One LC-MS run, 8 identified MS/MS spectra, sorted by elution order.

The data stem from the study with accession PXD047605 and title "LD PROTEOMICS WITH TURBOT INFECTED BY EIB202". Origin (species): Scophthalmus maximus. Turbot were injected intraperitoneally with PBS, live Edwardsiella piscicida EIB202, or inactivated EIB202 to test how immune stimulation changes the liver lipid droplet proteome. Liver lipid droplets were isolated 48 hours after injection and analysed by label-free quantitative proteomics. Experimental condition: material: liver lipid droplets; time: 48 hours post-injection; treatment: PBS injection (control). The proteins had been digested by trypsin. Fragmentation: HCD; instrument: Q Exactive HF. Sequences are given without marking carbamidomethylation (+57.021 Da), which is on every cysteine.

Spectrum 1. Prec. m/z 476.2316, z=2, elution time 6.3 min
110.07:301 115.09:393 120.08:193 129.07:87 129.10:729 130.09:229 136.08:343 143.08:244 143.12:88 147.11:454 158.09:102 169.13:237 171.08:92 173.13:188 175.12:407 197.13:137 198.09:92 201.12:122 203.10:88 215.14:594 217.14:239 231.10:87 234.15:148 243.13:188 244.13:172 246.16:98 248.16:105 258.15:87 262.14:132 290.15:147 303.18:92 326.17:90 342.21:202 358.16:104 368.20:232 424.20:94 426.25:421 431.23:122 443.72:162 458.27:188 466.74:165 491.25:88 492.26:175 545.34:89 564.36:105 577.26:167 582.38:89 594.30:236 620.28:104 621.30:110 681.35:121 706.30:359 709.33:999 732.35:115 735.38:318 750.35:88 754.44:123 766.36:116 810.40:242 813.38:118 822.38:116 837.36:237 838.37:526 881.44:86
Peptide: LEDYQAGR
Confidence in the match: near certain
Formula: C40H62N12O15; Mass error: +3.0 ppm
Peak annotations: 709.33: y6, 215.14: a2, 838.37: y7, 175.12: y1, 136.08: immonium Y, 594.30: y5, 243.13: b2, 431.23: y4, 358.16: b3, 158.09: y1-NH3, 303.18: y3

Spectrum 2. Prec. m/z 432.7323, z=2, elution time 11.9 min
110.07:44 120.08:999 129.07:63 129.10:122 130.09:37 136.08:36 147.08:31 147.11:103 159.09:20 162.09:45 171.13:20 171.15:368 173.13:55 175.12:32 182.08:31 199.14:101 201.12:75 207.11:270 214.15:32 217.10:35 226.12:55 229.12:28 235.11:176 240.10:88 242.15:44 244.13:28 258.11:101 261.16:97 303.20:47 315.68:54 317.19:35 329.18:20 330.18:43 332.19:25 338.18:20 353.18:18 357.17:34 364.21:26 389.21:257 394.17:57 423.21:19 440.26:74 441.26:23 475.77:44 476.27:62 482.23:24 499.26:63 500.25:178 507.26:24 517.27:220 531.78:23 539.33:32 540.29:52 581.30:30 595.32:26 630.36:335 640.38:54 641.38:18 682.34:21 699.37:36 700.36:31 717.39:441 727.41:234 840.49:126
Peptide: FSIQGANK
Confidence in the match: near certain
Formula: C38H61N11O12; Mass error: -0.1 ppm
Peak annotations: 120.08: immonium F, 717.39: y7, 630.36: y6, 207.11: a2, 389.21: y4, 517.27: y5, 500.25: y5-NH3, 235.11: b2, 129.10: y1-H2O, 147.11: y1, 261.16: y2, 201.12: int SI, 129.07: int GA, 173.13: int SI-CO, 315.68: y6++, 242.15: int IQ, 330.18: b3-H2O, 130.09: y1-NH3, 699.37: y7-H2O, 217.10: b2-H2O, 214.15: int IQ-CO, 700.36: y7-NH3, 244.13: y2-NH3, 332.19: y3, 329.18: int SIQ
Likely co-fragmented peptide: VVEQISTVHGVK, charge 3, m/z 432.58; its peaks: 199.14: b2, 303.20: y3, 640.38: y6, 727.41: y7, 840.49: y8

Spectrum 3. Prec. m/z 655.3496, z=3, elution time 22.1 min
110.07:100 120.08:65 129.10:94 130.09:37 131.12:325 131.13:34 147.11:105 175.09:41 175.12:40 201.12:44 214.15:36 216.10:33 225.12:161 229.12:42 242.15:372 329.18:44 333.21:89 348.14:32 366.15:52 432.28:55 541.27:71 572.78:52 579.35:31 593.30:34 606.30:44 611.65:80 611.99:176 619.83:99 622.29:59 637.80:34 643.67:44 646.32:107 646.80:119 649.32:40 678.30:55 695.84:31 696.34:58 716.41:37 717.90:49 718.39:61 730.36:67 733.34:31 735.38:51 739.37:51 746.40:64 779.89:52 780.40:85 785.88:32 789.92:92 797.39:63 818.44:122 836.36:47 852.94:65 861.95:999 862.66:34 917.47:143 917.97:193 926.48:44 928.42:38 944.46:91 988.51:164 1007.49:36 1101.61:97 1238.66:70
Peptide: LQSGSGPVHISGQHFVSVK
Confidence in the match: near certain
Formula: C87H138N26O26; Mass error: -0.3 ppm
Peak annotations: 861.95: y17++, 242.15: b2, 988.51: y9, 225.12: b2-NH3, 917.47: y18-NH3++, 818.44: y16++, 147.11: y1, 110.07: immonium H, 619.83: y11++, 1101.61: y10, 129.10: y1-H2O, 789.92: y15++, 333.21: y3, 1238.66: y11, 120.08: immonium F, 852.94: y17-H2O++, 746.40: y14++, 432.28: y4, 717.90: y13++, 329.18: b3, 201.12: int IS, 716.41: y6, 130.09: y1-NH3, 214.15: a2, 216.10: int QS, 579.35: y5

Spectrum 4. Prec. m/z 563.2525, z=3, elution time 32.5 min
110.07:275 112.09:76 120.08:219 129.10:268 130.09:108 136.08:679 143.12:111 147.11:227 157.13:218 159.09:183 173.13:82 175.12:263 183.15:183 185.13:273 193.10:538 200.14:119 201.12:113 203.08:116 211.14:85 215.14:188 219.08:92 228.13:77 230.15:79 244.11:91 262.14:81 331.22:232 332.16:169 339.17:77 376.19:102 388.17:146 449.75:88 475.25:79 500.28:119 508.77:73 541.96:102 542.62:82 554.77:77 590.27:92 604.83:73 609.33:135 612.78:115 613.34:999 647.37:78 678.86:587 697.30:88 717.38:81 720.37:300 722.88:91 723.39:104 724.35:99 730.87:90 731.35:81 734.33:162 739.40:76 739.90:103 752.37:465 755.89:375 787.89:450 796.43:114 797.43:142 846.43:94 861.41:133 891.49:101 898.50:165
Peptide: GYGWAEYHADIYDK
Confidence in the match: very likely
Formula: C79H102N18O24; Mass error: +2.5 ppm
Peak annotations: 136.08: immonium Y, 193.10: a2, 110.07: immonium H, 129.10: y1-H2O, 147.11: y1, 159.09: immonium W, 734.33: y12++, 861.41: y7, 203.08: b2-H2O, 612.78: y10++, 130.09: y1-NH3, 724.35: y6, 262.14: y2

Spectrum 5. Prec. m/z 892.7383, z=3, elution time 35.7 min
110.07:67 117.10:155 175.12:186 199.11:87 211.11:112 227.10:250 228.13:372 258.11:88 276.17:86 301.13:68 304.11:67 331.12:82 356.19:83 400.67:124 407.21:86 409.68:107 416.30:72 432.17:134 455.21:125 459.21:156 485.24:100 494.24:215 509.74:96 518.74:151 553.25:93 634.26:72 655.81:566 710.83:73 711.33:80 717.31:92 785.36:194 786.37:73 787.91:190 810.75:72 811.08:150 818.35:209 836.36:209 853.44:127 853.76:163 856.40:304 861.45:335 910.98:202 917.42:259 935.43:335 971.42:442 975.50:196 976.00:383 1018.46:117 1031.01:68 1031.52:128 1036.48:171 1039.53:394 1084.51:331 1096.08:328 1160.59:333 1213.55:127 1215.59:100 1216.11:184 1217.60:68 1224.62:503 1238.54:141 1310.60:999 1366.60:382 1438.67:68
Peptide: HYTMTTTVTSDQPELDAQYSMTR
Confidence in the match: near certain
Formula: C112H174N30O42S2; Mass error: +3.3 ppm
Peak annotations: 1310.60: y11, 655.81: y11++, 971.42: y8, 1366.60: b12, 935.43: b8, 1084.51: y9, 856.40: y7, 917.42: b8-H2O, 227.10: int PE, 494.24: y4, 836.36: b7, 818.35: b7-H2O, 785.36: y6, 175.12: y1, 1036.48: b9, 459.21: b8-H2O++, 518.74: b9++, 1238.54: b11, 432.17: int TSDQ, 1213.55: y10, 455.21: int PELD, 1018.46: b9-H2O, 409.68: b7-H2O++, 509.74: b9-H2O++, 553.25: b10-H2O++, 717.31: b6-H2O, 258.11: b4-H2O++, 199.11: int PE-CO, 276.17: y2, 407.21: y3, 331.12: int SDQ, 711.33: y12-H2O++ isotope, 710.83: y12-H2O++, 634.26: b5, 1438.67: y12, 301.13: b2, 110.07: immonium H, 304.11: int TSD

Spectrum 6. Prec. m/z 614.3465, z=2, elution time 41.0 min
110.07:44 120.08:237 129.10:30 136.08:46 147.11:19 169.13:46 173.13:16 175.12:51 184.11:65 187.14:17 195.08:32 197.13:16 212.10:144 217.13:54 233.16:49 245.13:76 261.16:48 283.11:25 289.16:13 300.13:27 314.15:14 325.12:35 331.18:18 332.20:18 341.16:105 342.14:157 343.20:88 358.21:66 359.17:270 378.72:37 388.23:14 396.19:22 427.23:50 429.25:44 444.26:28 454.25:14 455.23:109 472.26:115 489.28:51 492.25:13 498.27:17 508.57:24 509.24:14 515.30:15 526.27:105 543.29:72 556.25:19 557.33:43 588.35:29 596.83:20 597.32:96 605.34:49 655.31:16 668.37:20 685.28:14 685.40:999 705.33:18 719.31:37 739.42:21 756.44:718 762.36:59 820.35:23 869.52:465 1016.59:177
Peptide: NPFLAPVTVNR
Confidence in the match: near certain
Formula: C56H90N16O15; Mass error: +1.1 ppm
Peak annotations: 685.40: y6, 756.44: y7, 869.52: y8, 359.17: b3, 120.08: immonium F, 1016.59: y9, 342.14: b3-NH3, 212.10: b2, 472.26: b4, 455.23: b4-NH3, 341.16: b3-H2O, 526.27: b5-NH3, 343.20: y6++, 245.13: int PF, 543.29: b5, 358.21: int PFL, 184.11: a2, 217.13: int PF-CO, 489.28: y4, 175.12: y1, 605.34: prec-H2O++, 233.16: int FL-CO, 261.16: int FL, 169.13: int PV-CO, 429.25: int PFLA, 557.33: y10++, 378.72: y7++, 195.08: b2-NH3, 588.35: y5, 444.26: a4, 739.42: b7, 668.37: y6-NH3, 331.18: a3, 332.20: int FLA, 197.13: int PV, 515.30: a5, 388.23: y3, 454.25: b4-H2O, 289.16: y2

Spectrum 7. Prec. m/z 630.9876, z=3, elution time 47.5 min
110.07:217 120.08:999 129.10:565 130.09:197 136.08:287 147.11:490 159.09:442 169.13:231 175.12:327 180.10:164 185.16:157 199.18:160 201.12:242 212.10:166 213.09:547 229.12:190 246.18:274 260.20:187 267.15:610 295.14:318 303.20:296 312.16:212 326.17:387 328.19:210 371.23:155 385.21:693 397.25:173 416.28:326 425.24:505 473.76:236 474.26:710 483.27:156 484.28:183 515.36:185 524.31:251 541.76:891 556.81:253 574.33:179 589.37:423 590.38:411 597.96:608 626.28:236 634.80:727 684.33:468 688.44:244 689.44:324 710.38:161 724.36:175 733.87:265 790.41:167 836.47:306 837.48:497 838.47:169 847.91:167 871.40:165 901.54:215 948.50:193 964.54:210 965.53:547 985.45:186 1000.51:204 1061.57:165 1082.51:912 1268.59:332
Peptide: VPDLVVWPNCHNDVVK
Confidence in the match: near certain
Formula: C85H131N23O24S; Mass error: -2.6 ppm
Peak annotations: 1082.51: y9, 541.76: y9++, 634.80: y10++, 597.96: y15+++, 129.10: y1-H2O, 425.24: b4, 147.11: y1, 684.33: y11++, 159.09: immonium W, 326.17: int PDL, 1268.59: y10, 246.18: y2, 733.87: y12++, 524.31: b5, 626.28: y10-NH3++, 169.13: a2, 110.07: immonium H, 312.16: b3, 328.19: int DLV, 130.09: y1-NH3, 985.45: y8, 574.33: y5, 397.25: a4, 790.41: y13++, 847.91: y14++, 871.40: y7

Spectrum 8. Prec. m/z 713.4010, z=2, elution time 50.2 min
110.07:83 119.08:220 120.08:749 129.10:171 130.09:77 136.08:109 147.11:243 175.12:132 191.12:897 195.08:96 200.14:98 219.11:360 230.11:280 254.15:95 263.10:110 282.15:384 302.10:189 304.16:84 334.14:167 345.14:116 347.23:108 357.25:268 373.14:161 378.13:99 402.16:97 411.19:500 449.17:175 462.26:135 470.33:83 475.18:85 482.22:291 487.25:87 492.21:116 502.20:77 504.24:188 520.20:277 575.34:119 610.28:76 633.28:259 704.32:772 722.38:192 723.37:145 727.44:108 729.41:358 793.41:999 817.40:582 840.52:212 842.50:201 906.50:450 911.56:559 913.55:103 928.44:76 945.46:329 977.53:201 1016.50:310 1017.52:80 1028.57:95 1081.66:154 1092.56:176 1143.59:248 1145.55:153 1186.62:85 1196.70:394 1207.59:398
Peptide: TQDGIALEIQPLK
Confidence in the match: near certain
Formula: C63H108N16O21; Mass error: -0.0 ppm
Peak annotations: 911.56: y8, 1196.70: y11, 230.11: b2, 357.25: y3, 147.11: y1, 840.52: y7, 129.10: y1-H2O, 1081.66: y10, 345.14: b3, 727.44: y6, 402.16: b4, 130.09: y1-NH3
Likely co-fragmented peptide: AFDDAIAM[Oxidation]LDTVK, charge 2, m/z 713.35; its peaks: 219.11: b2, 334.14: b3, 347.23: y3, 449.17: b4, 462.26: y4, 520.20: b5, 575.34: y5, 633.28: b6, 722.38: y6, 793.41: y7, 906.50: y8, 977.53: y9, 1092.56: y10, 1207.59: y11